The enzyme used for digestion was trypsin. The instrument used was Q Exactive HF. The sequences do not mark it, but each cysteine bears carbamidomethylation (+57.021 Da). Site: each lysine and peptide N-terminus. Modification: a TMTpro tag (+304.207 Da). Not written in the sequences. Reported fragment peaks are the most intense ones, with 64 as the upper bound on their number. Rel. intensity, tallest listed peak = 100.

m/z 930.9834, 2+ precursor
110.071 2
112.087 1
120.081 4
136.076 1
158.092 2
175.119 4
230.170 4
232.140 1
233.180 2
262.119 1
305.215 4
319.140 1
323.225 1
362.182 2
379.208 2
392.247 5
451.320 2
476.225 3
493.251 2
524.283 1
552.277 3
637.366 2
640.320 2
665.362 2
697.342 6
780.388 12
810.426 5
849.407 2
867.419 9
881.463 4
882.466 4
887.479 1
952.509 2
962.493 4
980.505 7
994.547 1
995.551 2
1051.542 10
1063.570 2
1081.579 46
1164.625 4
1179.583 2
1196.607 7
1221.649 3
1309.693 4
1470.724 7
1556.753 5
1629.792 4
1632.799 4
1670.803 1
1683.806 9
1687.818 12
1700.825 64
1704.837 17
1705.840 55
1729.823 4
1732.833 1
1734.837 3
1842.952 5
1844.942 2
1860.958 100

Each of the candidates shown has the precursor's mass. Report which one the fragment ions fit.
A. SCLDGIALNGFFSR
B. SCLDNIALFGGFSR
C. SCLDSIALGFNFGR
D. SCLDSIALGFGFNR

SCLDSIALGFNFGR, listed as C. Tally of matched b and y ions: 8 for A, 8 for B, 21 for C and 19 for D.

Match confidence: 0.99
Marked peaks:
- y1, 175.12
- y2, 232.14
- y3, 379.21
- y4, 493.25
- y5, 640.32
- y6, 697.34
- y7, 810.43
- y8, 881.46
- y9, 994.55
- y10, 1081.58
- y11, 1196.61
- y12, 1309.69
- b1, 392.25
- b2, 552.28
- b3, 665.36
- b4, 780.39
- b5, 867.42
- b6, 980.51
- b7, 1051.54
- b8, 1164.63
- b9, 1221.65
- y1-NH3, 158.09
- y3-NH3, 362.18
- y4-NH3, 476.23
- y10-H2O, 1063.57
- y11-NH3, 1179.58
- b5-H2O, 849.41
- b6-H2O, 962.49
- a2, 524.28
- a3, 637.37
- a6, 952.51
- prec, 1860.96
- internal GFN, 319.14
- R-NH3 immonium, 112.09
- F immonium, 120.08
- cleaved tag, 305.22